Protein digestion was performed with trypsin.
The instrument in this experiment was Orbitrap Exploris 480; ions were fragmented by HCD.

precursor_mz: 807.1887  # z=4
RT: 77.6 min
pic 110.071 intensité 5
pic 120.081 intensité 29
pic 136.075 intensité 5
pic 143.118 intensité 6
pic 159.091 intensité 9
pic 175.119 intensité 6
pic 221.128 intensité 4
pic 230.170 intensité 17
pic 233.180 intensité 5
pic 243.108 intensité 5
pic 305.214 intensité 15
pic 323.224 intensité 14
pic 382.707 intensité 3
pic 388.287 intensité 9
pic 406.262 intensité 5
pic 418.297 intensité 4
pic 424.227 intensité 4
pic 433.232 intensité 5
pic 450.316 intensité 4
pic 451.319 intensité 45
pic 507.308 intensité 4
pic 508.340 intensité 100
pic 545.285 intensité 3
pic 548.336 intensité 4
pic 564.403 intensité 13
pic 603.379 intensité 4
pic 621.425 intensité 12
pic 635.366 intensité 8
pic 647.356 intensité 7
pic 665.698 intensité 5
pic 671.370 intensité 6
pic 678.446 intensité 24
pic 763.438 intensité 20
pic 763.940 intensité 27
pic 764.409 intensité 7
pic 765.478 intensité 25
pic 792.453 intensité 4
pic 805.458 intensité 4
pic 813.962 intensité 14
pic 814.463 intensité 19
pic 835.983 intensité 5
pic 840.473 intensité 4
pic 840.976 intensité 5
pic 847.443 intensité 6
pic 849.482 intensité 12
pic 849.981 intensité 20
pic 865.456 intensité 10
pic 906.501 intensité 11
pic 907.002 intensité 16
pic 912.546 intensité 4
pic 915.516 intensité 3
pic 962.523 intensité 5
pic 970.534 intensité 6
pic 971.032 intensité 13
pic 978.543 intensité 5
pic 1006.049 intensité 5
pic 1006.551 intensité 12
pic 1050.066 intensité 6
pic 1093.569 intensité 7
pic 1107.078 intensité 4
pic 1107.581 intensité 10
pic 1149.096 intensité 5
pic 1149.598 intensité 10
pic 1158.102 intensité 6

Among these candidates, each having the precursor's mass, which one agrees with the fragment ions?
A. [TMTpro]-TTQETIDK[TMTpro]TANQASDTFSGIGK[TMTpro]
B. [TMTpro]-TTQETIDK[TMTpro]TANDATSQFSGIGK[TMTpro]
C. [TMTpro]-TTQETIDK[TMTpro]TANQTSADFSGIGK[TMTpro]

Best fit: A
Ion types: b and y; matched: 20 for A, 18 for B and 18 for C.

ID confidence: 99%
Assigned peaks: y1 = 451.319, y2 = 508.340, y3 = 621.425, y4 = 678.446, y5 = 765.478, y6 = 912.546, b1 = 406.262, b2 = 507.308, b3 = 635.366, b4 = 764.409, b5 = 865.456, b6 = 978.543, b7 = 1093.569, b8++ = 763.438, b9++ = 813.962, b10++ = 849.482, b11++ = 906.501, b12++ = 970.534, b13++ = 1006.049, b15++ = 1107.078, b5-H2O = 847.443, b10-H2O++ = 840.473, b16-NH3++ = 1149.096, int(NQ) = 243.108, int(DK[TMTpro]) = 548.336, imm. F = 120.081, intact tag = 305.214, b8++ M+1 = 763.940, b9++ M+1 = 814.463, b10-H2O++ M+1 = 840.976, b10++ M+1 = 849.981, b11++ M+1 = 907.002, b12++ M+1 = 971.032, b13++ M+1 = 1006.551, b15++ M+1 = 1107.581, b16-NH3++ M+1 = 1149.598